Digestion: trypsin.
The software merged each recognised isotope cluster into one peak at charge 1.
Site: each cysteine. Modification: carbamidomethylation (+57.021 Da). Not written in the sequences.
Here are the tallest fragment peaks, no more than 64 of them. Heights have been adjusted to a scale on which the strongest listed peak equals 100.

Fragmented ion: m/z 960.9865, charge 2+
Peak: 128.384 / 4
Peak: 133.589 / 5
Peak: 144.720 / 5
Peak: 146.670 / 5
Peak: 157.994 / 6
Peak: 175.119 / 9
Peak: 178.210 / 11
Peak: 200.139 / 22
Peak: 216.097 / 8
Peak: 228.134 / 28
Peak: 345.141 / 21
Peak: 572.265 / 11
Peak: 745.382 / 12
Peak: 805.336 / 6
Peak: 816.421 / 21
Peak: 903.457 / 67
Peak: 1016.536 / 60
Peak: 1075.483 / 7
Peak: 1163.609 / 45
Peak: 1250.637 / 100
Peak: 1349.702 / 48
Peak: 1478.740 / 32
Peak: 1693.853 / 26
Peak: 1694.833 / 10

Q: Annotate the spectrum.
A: 175.119 (y1 +R); 745.382 (y6); 816.421 (y7 +A); 903.457 (y8 +S); 1016.536 (y9 +L); 1163.609 (y10 +F); 1250.637 (y11 +S); 1349.702 (y12 +V); 1478.740 (y13 +E); 1693.853 (y15 +SQ); 228.134 (b2 +NL); 572.265 (b5 +SQE); 200.139 (a2); 216.097 (int(SQ)); 345.141 (int(SQE))

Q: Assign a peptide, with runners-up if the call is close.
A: NLSQEVSFLSAALQEER 99%

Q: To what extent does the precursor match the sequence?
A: Compared with the calculated m/z (960.9867), the error amounts to -0.2 ppm.

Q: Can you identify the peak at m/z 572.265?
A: Ion b5 is the peak at m/z 572.265: the first 5 residues (NLSQE), charge 1+.